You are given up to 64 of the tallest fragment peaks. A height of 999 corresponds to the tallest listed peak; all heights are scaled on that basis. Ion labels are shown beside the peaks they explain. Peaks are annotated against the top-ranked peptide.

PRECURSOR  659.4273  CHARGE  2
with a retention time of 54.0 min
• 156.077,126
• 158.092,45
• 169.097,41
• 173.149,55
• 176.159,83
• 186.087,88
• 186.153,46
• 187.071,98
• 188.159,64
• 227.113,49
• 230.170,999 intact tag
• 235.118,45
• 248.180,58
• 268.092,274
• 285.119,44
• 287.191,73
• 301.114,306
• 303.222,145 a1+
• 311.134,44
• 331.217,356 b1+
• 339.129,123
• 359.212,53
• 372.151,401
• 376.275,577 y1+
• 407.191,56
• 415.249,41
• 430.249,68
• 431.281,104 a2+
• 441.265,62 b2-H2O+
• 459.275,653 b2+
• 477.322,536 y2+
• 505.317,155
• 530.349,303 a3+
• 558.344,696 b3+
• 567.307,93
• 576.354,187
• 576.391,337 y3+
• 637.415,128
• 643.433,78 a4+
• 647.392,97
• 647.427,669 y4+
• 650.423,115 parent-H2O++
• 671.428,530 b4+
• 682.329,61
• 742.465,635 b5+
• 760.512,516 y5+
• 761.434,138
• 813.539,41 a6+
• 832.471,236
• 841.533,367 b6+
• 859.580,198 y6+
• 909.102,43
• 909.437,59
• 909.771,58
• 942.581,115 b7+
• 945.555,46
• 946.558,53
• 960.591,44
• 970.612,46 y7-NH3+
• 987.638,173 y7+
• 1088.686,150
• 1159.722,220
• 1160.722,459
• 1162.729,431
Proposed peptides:
#1 [TMT6plex]-TQVIAVTK[TMT6plex] (0.99)
Elemental formula: C54[13C]8H110N12[15N]2O16 | Monoisotopic mass: 1316.8433 Da | Mass error: -2.5 ppm | Backbone bonds with an ion: 7 of 7 | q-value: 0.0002 | Species: Drosophila melanogaster | Precursor neutral mass: 1316.840 Da

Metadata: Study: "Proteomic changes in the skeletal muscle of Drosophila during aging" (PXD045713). Sample organism: Drosophila melanogaster. Experimental condition: run type: fraction series; strain: w1118; material: thorax (skeletal muscle), male; mixed conditions: age 1 week and 8 weeks; fraction: 2. Protein cleavage by trypsin. Mass spectrometer: Orbitrap Fusion. Fragmentation method: HCD.